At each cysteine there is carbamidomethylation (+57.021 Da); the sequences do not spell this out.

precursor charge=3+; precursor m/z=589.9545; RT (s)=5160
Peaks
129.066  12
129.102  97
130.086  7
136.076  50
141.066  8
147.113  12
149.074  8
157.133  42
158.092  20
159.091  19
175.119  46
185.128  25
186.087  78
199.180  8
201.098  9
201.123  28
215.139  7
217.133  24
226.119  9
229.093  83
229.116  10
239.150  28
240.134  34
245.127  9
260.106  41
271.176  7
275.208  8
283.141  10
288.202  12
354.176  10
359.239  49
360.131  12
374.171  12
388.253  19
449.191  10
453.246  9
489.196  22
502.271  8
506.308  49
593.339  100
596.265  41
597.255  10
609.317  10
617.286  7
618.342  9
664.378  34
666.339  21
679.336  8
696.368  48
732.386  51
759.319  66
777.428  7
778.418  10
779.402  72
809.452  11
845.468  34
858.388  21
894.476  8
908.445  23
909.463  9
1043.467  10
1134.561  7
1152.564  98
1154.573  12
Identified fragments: 175.119 -> y1; 288.202 -> y2; 359.239 -> y3; 506.308 -> y4; 593.339 -> y5; 664.378 -> y6; 779.402 -> y7; 908.445 -> y8; 1152.564 -> y10; 229.093 -> b2; 360.131 -> b3; 158.092 -> y1-NH3; 271.176 -> y2-NH3; 1134.561 -> y10-H2O; 201.098 -> a2; 374.171 -> PFE internal; 489.196 -> PFED internal
Best candidate: (carb)-GQMQKPFEDASFALR
Confidence in the match: 99%
Chemical formula: C77H118N22O24S | Calculated mass: 1766.8410 Da | Error: +0.4 ppm | Matched intensity: 39% | Bonds covered: 11 of 14 | Protein match: Peptidyl-prolyl cis-trans isomerase NIMA-interacting 1 (PIN1, Q13526) | Position in protein: 128-142 | Order not fixed by the main ion series: G1-Q2, Q4-K5, P6-F7

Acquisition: Sample organism: Homo sapiens. Conditions of this sample: material: cultured cells; fraction: HILIC fraction 13. Proteins were digested with trypsin. Fragmentation mode: HCD.